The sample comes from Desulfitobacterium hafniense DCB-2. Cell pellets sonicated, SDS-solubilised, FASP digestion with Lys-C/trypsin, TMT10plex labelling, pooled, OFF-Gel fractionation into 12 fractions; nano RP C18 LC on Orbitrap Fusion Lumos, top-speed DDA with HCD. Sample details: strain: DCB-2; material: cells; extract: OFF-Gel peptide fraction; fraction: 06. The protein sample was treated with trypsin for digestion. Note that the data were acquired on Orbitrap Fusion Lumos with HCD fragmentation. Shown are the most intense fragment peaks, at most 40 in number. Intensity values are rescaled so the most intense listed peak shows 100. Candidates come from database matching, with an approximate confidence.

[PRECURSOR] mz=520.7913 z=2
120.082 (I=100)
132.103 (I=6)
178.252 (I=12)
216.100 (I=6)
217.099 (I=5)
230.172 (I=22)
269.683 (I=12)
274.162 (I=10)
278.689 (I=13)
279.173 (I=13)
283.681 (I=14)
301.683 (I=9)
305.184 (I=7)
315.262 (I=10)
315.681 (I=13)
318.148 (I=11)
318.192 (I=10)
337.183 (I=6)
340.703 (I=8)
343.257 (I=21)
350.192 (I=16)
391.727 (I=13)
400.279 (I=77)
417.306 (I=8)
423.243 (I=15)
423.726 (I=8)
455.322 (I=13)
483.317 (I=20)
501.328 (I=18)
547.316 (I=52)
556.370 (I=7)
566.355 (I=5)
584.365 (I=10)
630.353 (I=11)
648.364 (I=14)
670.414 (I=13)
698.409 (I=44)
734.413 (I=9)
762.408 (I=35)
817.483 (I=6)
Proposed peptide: [TMT6plex]-LGM[Oxidation]TNFL, near certain, 99%
Modifications: a TMT 6/10/11-plex tag on the N-terminus and oxidation on M3
Monoisotopic mass: 1039.5575 Da
Precursor mass error: +10.1 ppm
Backbone bonds with an ion: 6 of 6
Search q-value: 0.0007
From protein: Sulfite reductase, dissimilatory-type alpha subunit (Dhaf_0252, B8G0Q1)
Position in protein: 361-367
Species: Desulfitobacterium hafniense
Precursor neutral mass: 1039.568 Da
Order not shown by the fragments: none
Interpreted peaks:
  120.082 imm. F
  400.279 b2
  547.316 b3
  698.409 b5-CH4SO
  762.408 b5
  230.172 cleaved tag
  343.257 b1
  483.317 b3-CH4SO
  648.364 b4
  279.173 y2
  630.353 b4-H2O
  315.262 a1
  584.365 b4-CH4SO
  734.413 a5
  132.103 y1
  216.100 int. TN